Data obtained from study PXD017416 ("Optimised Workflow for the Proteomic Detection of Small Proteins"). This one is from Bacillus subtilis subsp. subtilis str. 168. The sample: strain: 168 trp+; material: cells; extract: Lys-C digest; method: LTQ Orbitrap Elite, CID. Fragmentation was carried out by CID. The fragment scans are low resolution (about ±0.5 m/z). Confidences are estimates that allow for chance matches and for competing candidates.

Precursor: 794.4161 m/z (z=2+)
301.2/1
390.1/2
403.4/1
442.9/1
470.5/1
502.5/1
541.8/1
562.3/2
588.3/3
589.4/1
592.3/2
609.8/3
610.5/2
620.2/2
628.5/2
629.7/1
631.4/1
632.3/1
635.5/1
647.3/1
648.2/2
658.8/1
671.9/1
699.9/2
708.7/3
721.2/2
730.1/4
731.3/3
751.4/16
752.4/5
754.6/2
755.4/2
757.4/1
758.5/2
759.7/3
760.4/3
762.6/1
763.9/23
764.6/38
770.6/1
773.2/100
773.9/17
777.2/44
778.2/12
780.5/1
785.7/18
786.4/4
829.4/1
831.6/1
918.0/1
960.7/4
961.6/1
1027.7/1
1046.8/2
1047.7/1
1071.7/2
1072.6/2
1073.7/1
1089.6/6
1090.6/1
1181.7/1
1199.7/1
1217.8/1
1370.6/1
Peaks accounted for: 610.5 = b6-18, 730.1 = y13^2, 760.4 = y6, 785.7 = parent-18^2, 960.7 = y8, 961.6 = y8 13C, 1089.6 = y9, 1090.6 = y9 13C
Call: EGIAKEEAEELK[Carbamyl]AK
How sure: uncertain
Other contenders: none found
Neutral mass: 1586.818 Da